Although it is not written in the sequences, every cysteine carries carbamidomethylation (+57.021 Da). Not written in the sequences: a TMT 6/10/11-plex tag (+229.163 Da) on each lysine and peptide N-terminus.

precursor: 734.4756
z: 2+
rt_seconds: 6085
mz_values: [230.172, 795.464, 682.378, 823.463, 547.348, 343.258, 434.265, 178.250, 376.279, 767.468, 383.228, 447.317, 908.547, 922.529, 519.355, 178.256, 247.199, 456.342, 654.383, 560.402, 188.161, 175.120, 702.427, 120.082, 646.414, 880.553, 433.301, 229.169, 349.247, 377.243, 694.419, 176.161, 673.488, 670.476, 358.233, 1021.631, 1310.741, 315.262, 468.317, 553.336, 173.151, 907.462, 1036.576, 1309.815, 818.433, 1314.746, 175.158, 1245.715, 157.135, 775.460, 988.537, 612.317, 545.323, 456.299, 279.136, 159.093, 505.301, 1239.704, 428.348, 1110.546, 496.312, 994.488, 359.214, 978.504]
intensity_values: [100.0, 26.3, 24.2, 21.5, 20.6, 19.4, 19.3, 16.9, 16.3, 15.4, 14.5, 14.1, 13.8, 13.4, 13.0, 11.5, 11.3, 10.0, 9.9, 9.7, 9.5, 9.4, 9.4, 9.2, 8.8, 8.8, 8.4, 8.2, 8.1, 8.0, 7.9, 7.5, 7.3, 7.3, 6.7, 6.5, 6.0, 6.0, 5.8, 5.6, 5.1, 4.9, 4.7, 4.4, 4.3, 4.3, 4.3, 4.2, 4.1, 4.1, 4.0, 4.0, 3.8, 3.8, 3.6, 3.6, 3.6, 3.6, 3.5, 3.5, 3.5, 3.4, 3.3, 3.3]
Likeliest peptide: H[Oxidation]IGELLLAK
Reliability: probable, 90%
Modified residues: oxidation on H1 | Formula: C62[13C]8H120N14[15N]2O17 | Precursor mass error: +9.5 ppm | Source protein: CO-methylating acetyl-CoA synthase (Dhaf_2797, B8FXA2) | Protein positions: 440-448 | Organism: Desulfitobacterium hafniense | Residues whose order the peaks leave open: none
Ions assigned: 230.172 = tag ion, 795.464 = b5, 682.378 = b4, 376.279 = y1, 767.468 = a5, 383.228 = b1, 447.317 = y2, 908.547 = b6, 654.383 = a4, 560.402 = y3, 880.553 = a6, 673.488 = y4, 1021.631 = b7, 468.317 = a2, 553.336 = b3, 496.312 = b2

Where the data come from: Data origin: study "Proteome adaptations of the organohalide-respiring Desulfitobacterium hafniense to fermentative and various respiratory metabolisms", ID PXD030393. Species: Desulfitobacterium hafniense DCB-2. The sample: strain: DCB-2; material: cells; extract: OFF-Gel peptide fraction; fraction: 07. The digest was prepared with trypsin. These are HCD spectra acquired on Orbitrap Fusion Lumos.